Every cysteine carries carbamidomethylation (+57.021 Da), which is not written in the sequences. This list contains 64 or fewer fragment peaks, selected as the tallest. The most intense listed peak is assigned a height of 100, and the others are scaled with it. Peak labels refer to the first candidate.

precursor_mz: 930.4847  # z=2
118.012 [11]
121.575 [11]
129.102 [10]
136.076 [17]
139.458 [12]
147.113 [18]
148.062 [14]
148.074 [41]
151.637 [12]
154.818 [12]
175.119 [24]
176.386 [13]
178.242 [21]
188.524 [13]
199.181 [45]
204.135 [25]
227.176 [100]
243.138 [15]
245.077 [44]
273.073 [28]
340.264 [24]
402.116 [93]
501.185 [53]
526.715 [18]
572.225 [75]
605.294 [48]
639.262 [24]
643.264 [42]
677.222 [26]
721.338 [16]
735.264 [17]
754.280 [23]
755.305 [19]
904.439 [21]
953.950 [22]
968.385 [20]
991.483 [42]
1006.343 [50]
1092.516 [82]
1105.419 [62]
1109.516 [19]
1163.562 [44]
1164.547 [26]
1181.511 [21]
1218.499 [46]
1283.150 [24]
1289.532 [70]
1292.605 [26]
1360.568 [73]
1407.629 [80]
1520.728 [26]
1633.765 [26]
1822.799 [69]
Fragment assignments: 175.119: y1+, 199.181: a2+, 227.176: b2+, 340.264: b3+, 605.294: y5+, 904.439: y8+, 991.483: y9+, 1092.516: y10+, 1163.562: y11+, 1292.605: y12+, 1407.629: y13+, 1520.728: y14+
Best match: ILLLDEATSALDTEAER (firm, 99%)
Calculated mass: 1858.9524 Da | Mass error: +1.3 ppm | Intensity explained: 31% | Bond coverage: 10 of 16 | From protein: ABC-type xenobiotic transporter (pgp-2, A0A0K3AQN5) | Neutral mass: 1858.955 Da

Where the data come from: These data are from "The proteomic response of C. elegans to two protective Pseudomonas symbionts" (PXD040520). The sample analysed here came from Caenorhabditis elegans. Experimental condition: material: whole body; genotype: wild type; treatment: Escherichia coli OP50 (control); time: 12 h post L4 (young adult); medium: peptone-free medium plates. Peptides were generated by digestion with trypsin. Run on Orbitrap Fusion Lumos, fragmented with HCD.